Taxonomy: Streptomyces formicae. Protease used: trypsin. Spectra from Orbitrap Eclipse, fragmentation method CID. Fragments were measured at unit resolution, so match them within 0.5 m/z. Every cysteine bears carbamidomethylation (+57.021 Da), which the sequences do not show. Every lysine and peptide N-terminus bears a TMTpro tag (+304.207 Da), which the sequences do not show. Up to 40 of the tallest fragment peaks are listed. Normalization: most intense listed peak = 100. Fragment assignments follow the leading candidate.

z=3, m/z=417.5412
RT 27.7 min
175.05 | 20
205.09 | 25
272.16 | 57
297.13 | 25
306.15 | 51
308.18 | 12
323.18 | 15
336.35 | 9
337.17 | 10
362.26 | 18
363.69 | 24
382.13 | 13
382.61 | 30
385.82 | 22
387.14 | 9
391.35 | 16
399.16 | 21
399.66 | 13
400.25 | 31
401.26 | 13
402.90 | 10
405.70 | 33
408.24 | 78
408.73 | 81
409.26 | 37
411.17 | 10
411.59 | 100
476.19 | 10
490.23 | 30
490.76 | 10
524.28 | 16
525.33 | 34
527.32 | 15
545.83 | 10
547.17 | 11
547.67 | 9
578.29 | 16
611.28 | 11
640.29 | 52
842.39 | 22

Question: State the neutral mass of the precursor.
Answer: (m/z − 1.00728) × 3 = 1249.602 Da.

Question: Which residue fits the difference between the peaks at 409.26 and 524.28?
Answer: For a gap of 115.02, the match is aspartate (D), with residue mass 115.03.

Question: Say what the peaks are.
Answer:
ion	m/z
y1 +R	175.05
y2 +P	272.16
y3 +H	409.26
y4 +D	524.28
y5 +S	611.28
y5²⁺	306.15
y6²⁺ +D	363.69
b1 +G	362.26
b2 +Y	525.33
b3 +D	640.29
b5 +SD	842.39
b6²⁺ +H	490.23
y5-H2O²⁺ or y7³⁺	297.13
prec-H2O³⁺	411.59

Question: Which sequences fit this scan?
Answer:
* GYDSDHPR [99%]

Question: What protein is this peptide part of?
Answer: methylmalonyl-CoA mutase (KY5_0406, A0A291Q1Q7), residues 127 to 134; number of other genes with the same peptide: 1.